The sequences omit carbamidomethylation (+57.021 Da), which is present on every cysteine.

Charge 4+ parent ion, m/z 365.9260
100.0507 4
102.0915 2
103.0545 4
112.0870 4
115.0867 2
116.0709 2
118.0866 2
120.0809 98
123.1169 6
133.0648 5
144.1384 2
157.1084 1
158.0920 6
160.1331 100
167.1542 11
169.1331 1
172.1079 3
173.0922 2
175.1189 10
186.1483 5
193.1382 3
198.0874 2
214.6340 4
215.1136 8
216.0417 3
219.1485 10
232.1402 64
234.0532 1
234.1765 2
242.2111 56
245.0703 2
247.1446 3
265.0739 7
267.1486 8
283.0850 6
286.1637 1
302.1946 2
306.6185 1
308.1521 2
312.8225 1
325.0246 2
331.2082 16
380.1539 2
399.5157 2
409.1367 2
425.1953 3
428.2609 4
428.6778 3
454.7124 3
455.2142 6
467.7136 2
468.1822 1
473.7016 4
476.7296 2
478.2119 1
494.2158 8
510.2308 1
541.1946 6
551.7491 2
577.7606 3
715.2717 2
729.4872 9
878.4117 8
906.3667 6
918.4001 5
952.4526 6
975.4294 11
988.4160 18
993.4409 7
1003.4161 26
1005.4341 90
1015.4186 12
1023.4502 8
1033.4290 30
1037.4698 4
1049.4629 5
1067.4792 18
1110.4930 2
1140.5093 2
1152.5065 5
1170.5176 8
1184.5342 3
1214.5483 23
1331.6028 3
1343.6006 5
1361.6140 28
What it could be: not identified
Measured neutral mass: 1459.675 Da

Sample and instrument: The biological source of the sample is Danio rerio. Sample details: material: larval heads. The digest was prepared with trypsin. Data acquired on Q Exactive. These are deconvoluted peaks, so an ion of higher charge, the precursor included, can appear at its 1+ m/z.